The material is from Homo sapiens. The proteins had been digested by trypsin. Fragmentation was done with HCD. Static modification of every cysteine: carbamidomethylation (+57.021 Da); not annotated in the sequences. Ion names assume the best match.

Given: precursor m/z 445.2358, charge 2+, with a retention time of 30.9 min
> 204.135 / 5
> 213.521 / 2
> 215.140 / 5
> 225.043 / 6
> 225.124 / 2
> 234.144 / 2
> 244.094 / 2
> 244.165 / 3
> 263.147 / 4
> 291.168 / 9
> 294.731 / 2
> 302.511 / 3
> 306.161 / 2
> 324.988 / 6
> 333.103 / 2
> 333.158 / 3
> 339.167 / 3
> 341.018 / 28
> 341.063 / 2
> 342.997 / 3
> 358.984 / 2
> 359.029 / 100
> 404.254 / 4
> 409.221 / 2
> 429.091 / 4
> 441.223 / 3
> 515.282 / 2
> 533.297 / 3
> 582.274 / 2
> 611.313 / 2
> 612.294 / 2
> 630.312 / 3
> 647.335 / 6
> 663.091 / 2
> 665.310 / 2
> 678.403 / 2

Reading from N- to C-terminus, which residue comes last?
Lysine, K.

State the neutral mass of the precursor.
888.457 Da, i.e. (m/z − 1.00728) × 2.

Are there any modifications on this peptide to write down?
Negative.

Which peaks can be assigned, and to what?
m/z 234.14: y2 +SK
m/z 291.17: y3 +G
m/z 404.25: y4 +L
m/z 533.30: y5 +E
m/z 647.34: y6 +N
m/z 515.28: y5-H2O
m/z 630.31: y6-NH3
m/z 225.12: b2-H2O
m/z 339.17: b3-H2O
m/z 582.27: b5-NH3
m/z 215.14: a2

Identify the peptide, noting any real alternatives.
* ELNELGSK: 0.99

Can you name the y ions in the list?
y2, y3, y4, y5 and y6.

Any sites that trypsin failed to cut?
The peptide contains none.

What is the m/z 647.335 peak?
The ion at m/z 647.335 is y6, corresponding to the last 6 residues (NELGSK), charge 1+.

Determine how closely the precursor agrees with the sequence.
The expected m/z is 445.2349, making the error +2.0 ppm.